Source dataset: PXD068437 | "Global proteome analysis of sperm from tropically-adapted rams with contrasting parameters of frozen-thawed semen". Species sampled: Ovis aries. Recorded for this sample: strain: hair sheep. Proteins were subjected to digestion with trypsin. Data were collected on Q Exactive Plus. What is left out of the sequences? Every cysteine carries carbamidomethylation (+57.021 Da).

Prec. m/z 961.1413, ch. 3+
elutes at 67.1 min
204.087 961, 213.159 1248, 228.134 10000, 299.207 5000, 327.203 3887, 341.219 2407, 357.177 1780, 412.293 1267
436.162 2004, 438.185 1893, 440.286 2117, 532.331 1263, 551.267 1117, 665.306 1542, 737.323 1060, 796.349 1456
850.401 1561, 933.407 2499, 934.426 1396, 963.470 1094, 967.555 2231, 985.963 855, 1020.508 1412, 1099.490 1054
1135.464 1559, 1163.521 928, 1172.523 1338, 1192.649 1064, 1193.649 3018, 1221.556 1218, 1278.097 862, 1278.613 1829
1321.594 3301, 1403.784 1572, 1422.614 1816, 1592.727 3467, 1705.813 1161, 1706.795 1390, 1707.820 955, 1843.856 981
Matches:
* VGAVIVEQDGAHLGLTSVSDHMNLCMK 0.99
Elemental formula: C121H201N35O40S3
Error: +3.1 ppm
Intensity explained: 62%
Cleavages seen: 13 of 26
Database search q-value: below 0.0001
Measured neutral mass: 2880.402 Da
Residues the ladder does not order: V1-A3, V6-D9, G10-H12, G14-L15, T16-V18, S19-D20, C25-K27
Peaks accounted for:
204.087 961 none, 213.159 1248 internal VI, 228.134 10000 b3, 299.207 5000 a4, 327.203 3887 b4, 341.219 2407 internal GAVI, 357.177 1780 internal VEQ, 412.293 1267 a5
436.162 2004 none, 438.185 1893 y3, 440.286 2117 b5, 532.331 1263 none, 551.267 1117 y4, 665.306 1542 y5, 737.323 1060 none, 796.349 1456 y6
850.401 1561 none, 933.407 2499 y7, 934.426 1396 none, 963.470 1094 none, 967.555 2231 none, 985.963 855 y18++, 1020.508 1412 none, 1099.490 1054 none
1135.464 1559 y9, 1163.521 928 y21-NH3++, 1172.523 1338 none, 1192.649 1064 none, 1193.649 3018 none, 1221.556 1218 y22++, 1278.097 862 y23++, 1278.613 1829 none
1321.594 3301 none, 1403.784 1572 none, 1422.614 1816 y12, 1592.727 3467 y14, 1705.813 1161 y15, 1706.795 1390 none, 1707.820 955 none, 1843.856 981 none